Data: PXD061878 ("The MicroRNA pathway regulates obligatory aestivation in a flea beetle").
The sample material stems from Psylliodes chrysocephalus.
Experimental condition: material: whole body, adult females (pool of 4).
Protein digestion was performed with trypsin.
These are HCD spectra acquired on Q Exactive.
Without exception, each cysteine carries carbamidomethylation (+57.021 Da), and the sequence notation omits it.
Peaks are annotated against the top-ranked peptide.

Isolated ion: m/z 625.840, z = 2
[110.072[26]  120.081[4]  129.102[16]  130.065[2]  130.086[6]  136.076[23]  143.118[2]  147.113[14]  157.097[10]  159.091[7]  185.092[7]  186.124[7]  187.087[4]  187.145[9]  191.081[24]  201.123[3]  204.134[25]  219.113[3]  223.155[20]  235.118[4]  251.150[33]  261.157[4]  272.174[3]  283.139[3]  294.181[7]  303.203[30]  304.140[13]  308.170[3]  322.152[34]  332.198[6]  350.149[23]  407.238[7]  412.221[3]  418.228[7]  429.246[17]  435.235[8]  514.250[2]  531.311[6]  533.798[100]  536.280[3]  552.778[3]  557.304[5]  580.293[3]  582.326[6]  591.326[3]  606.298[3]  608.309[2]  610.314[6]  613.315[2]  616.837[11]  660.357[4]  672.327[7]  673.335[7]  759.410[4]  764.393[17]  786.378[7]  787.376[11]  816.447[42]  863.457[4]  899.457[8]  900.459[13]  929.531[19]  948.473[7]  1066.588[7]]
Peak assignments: y1 +K = 147.113, y2 +G = 204.134, y3 +V = 303.203, y4 +D = 418.228, y5 +L = 531.311, y6 +E = 660.357, y8 +GV = 816.447, y9 +L = 929.531, y10 +H = 1066.588, y10(2+) = 533.798, y11(2+) +P = 582.326, b2 +SP = 185.092, b3 +H = 322.152, b4 +L = 435.235, b6 +GV = 591.326, b9 +ELD = 948.473, y1-H2O = 129.102, y1-NH3 = 130.086, y2-H2O = 186.124, b3-H2O = 304.140, a2 = 157.097, a4 = 407.238, precursor-H2O(2+) = 616.837, int HL-CO = 223.155, int PH = 235.118, int HL = 251.150, int HLG = 308.170, H immonium = 110.072
Candidate sequences:
1) SPHLGVELDVGK (99%)
Formula: C55H91N15O18
Theoretical neutral mass: 1249.6667 Da
Intensity explained: 65%
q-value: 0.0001
Protein match: (3R)-3-hydroxyacyl-CoA dehydrogenase (PSYICH_LOCUS10831, A0A9P0D606)
Protein positions: 55-66
Observed mass: 1249.665 Da
Order taken from the database: G5-V6